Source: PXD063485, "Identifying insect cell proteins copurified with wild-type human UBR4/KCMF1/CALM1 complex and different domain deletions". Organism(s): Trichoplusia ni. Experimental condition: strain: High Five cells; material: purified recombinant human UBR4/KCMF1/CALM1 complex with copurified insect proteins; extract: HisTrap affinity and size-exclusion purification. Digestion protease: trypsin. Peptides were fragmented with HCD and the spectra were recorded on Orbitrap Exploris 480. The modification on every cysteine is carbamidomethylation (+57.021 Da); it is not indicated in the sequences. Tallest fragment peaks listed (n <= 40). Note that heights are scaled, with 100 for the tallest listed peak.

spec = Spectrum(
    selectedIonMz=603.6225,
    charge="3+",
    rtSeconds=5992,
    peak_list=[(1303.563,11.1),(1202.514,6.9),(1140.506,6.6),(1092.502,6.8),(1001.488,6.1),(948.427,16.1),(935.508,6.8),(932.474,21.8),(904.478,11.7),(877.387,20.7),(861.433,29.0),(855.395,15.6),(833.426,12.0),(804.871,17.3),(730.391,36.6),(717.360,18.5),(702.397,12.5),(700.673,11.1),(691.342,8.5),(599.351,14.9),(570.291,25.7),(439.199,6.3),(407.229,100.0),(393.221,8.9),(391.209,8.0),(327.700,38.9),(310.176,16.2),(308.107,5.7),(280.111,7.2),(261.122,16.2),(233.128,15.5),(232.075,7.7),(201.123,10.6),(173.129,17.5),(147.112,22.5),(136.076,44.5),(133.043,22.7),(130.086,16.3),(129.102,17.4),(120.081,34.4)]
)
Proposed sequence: VTIREMMACFYPYK
Conf.: 99%
Formula: C82H125N19O21S3
Monoisotopic mass: 1807.8460 Da
Precursor mass error: -0.2 ppm
Matched intensity: 83%
Backbone bonds with an ion: 11 of 13
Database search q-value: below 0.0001
Protein: Uncharacterized protein LOC113505527 isoform X1 (LOC113505527, A0A7E5WTF1)
Residues: 101-114
Organism: Trichoplusia ni
Precursor neutral mass: 1807.846 Da
Order not fixed by the main ion series: I3-E5
Fragment ions: 407.229 [y3] | 136.076 [Imm-Y] | 730.391 [b6] | 120.081 [Imm-F] | 861.433 [b7] | 570.291 [y4] | 133.043 [Imm-C(cam)] | 147.112 [y1] | 932.474 [b8] | 877.387 [y6] | 717.360 [y5] | 173.129 [a2] | 129.102 [y1-H2O] | 804.871 [y12^2+] | 130.086 [y1-NH3] | 261.122 [internal-YP] | 310.176 [y2] | 948.427 [y7] | 855.395 [y13^2+] | 233.128 [internal-YP-CO] | 599.351 [b5] | 702.397 [a6] | 904.478 [a8] | 201.123 [b2] | 232.075 [internal-AC] | 280.111 [internal-CF-CO] | 1092.502 [b9] | 439.199 [y6^2+] | 308.107 [internal-CF]